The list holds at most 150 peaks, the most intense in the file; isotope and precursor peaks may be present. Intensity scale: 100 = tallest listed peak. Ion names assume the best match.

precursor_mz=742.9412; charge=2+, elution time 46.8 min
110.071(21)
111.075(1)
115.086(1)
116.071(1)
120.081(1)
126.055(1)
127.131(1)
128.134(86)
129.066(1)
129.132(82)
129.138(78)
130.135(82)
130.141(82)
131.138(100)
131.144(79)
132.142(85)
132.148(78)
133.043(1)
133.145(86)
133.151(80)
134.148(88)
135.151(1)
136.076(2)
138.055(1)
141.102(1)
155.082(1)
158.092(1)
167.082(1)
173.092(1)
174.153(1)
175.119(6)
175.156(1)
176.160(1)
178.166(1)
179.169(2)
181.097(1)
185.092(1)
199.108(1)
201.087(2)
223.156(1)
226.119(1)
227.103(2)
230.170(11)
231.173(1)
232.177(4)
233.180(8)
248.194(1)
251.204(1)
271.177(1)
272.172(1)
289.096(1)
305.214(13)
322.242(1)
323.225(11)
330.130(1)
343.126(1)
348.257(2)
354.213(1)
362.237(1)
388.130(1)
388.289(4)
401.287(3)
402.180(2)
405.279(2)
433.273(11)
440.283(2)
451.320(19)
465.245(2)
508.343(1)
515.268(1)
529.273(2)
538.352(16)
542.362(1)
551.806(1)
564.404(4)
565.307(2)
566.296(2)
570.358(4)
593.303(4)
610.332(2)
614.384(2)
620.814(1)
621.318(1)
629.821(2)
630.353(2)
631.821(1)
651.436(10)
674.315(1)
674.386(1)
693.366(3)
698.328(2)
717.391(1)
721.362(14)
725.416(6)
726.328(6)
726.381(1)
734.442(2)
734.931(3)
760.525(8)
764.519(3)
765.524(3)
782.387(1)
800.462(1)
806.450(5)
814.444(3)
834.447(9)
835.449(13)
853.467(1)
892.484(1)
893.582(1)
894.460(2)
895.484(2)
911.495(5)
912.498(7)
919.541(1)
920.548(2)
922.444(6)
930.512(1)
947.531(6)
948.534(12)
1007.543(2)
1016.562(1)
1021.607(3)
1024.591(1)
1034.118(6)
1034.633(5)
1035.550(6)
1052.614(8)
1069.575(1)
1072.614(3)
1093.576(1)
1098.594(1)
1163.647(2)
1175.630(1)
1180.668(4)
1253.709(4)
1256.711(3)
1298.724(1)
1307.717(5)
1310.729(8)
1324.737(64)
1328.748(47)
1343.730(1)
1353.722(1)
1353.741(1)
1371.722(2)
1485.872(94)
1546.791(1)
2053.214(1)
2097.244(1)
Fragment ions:
- 127.131: tag reporter
- 128.134: tag reporter
- 129.132: tag reporter
- 129.138: tag reporter
- 130.135: tag reporter
- 130.141: tag reporter
- 131.138: tag reporter
- 131.144: tag reporter
- 132.142: tag reporter
- 132.148: tag reporter
- 133.043: Imm-C(cam)
- 133.145: tag reporter
- 133.151: tag reporter
- 134.148: tag reporter
- 135.151: tag reporter
- 305.214: tag ion
- 405.279: a1
- 433.273: b1
- 451.320: y1
- 538.352: y2
- 565.307: a2
- 593.303: b2
- 651.436: y3
- 693.366: a3
- 721.362: b3
- 764.519: y4
- 806.450: a4
- 834.447: b4
- 919.541: a5
- 930.512: b5-NH3
- 947.531: b5
- 1052.614: y6
Possible sequences:
1. (tmtpro)-QC(cam)QLISK(tmtpro)	99%
PTMs: a TMTpro tag on the N-terminus, carbamidomethylation on C2 and a TMTpro tag on K7
Molecular formula: C52[13C]14H115N13[15N]4O18S
Precursor error: +0.0 ppm
Backbone bonds with an ion: 6 of 6
Protein: Cytochrome b5 reductase 4 (Cyb5r4, Q68EJ0)
Organism: Rattus norvegicus
Precursor neutral mass: 1483.868 Da

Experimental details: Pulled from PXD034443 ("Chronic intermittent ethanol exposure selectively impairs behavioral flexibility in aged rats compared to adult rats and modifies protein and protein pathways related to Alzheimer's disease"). Species of origin: Rattus norvegicus. Sample details: material: hippocampus; time: aged (70 weeks old at start); tmt mix: ethanol gavage and water gavage rats; fraction: 10. enzyme=trypsin. Data were collected on Q Exactive HF.